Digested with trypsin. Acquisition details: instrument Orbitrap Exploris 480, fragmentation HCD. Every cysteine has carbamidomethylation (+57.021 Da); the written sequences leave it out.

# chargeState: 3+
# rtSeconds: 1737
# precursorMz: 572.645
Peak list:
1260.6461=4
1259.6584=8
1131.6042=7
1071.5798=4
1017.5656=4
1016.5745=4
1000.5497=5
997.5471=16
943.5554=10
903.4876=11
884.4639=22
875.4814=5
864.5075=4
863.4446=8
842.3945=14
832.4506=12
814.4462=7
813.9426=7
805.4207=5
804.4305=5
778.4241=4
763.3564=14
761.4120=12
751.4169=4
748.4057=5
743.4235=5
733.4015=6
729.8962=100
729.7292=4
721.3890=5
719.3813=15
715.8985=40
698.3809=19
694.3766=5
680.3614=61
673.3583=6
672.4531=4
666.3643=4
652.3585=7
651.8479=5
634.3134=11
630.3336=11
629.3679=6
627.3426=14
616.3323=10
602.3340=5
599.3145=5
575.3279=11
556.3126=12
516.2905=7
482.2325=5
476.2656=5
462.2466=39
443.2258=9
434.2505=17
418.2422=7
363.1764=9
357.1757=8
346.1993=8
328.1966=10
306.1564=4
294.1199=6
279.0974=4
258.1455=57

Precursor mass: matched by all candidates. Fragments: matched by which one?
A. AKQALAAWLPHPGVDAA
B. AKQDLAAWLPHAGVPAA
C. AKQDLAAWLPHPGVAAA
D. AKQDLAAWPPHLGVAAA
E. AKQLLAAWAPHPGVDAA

AKQDLAAWLPHAGVPAA, labeled B. Series b and y, matched ions: 3 for A, 15 for B, 11 for C, 8 for D and 3 for E.

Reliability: 99%
Identified fragments: 729.8962 b14(2+) | 680.3614 b13(2+) | 258.1455 y3 | 462.2466 int. PHAGV | 884.4639 b8 | 698.3809 b7 | 997.5471 b9 | 719.3813 y8 | 627.3426 b6 | 556.3126 b5 | 616.3323 b11(2+) | 328.1966 b3 | 443.2258 b4 | 363.1764 int. PHAG | 357.1757 int. QDL | 814.4462 b16(2+) 13C | 813.9426 b16(2+) | 721.3890 b14-NH3(2+) | 651.8479 b12(2+) | 805.4207 b16-NH3(2+) | 306.1564 int. PHA | 778.4241 b15(2+)